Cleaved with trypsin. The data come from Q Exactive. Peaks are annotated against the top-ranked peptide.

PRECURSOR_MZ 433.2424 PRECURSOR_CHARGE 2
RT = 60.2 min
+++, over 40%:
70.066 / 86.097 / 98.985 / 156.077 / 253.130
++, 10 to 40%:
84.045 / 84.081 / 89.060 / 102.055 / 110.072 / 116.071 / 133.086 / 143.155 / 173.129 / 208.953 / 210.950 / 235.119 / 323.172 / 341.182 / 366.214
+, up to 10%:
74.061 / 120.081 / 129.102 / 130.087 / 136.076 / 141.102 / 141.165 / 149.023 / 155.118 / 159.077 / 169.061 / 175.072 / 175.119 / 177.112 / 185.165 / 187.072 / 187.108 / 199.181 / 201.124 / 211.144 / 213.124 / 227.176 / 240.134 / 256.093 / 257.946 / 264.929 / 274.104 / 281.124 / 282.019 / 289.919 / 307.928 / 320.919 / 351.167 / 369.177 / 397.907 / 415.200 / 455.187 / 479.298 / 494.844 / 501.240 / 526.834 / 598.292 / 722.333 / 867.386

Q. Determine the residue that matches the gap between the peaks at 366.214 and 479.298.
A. With a residue mass of 113.084, leucine or isoleucine (L/I) matches the gap of 113.084.

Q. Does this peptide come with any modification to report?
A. No modifications to list.

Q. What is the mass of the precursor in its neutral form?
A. 864.470 Da, from (m/z − 1.00728) × 2.

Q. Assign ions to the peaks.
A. 156.08 is y1 +H | 253.13 is y2 +P | 366.21 is y3 +L | 479.30 is y4 +L | 187.07 is b2 +EG | 274.10 is b3 +S | 235.12 is y2-H2O | 169.06 is b2-H2O | 256.09 is b3-H2O | 369.18 is b4-H2O | 102.06 is a1 | 159.08 is a2 | 173.13 is SL-CO internal | 199.18 is LL-CO internal | 201.12 is SL internal | 211.14 is LP internal | 227.18 is LL internal | 70.07 is imm(P) | 84.05 is imm(E-H2O) | 86.10 is imm(L/I) | 110.07 is imm(H)

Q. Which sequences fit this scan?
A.
- EGSLLLPH (prob. 0.99)

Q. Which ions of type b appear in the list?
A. b2 and b3.